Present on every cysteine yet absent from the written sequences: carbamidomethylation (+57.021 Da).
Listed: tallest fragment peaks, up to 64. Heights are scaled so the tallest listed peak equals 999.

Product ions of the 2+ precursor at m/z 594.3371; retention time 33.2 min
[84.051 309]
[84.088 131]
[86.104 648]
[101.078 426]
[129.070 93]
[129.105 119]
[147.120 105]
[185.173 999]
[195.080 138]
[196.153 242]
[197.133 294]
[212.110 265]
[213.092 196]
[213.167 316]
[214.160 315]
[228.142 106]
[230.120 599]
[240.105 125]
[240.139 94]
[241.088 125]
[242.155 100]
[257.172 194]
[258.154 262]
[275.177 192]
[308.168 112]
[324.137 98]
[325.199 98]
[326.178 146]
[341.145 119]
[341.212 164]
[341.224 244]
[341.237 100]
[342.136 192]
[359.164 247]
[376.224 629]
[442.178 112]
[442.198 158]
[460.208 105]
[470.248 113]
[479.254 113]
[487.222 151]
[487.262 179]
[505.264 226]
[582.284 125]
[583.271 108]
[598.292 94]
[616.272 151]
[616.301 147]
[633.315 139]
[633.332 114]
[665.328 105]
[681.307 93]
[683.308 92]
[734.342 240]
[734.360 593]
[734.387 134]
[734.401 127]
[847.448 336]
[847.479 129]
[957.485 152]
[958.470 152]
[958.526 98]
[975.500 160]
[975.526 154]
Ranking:
1. LVQITQETQK - 99%
Calculated monoisotopic mass: 1186.6558 Da | Share of listed intensity explained: 23% | Bond coverage: 7 of 9 | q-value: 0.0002 | Precursor neutral mass: 1186.660 Da | Order not fixed by the main ion series: L1-V2, Q9-K10
Matched peaks:
* 275.177 = y2
* 376.224 = y3
* 505.264 = y4
* 633.315 = y5
* 734.360 = y6
* 847.448 = y7
* 975.500 = y8
* 341.224 = b3
* 616.301 = y5-17
* 957.485 = y8-18
* 958.470 = y8-17
* 479.254 = y8-18^2

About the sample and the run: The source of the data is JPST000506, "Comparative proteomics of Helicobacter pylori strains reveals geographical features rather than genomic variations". Sample details: organism: Helicobacter pylori. Enzyme: trypsin.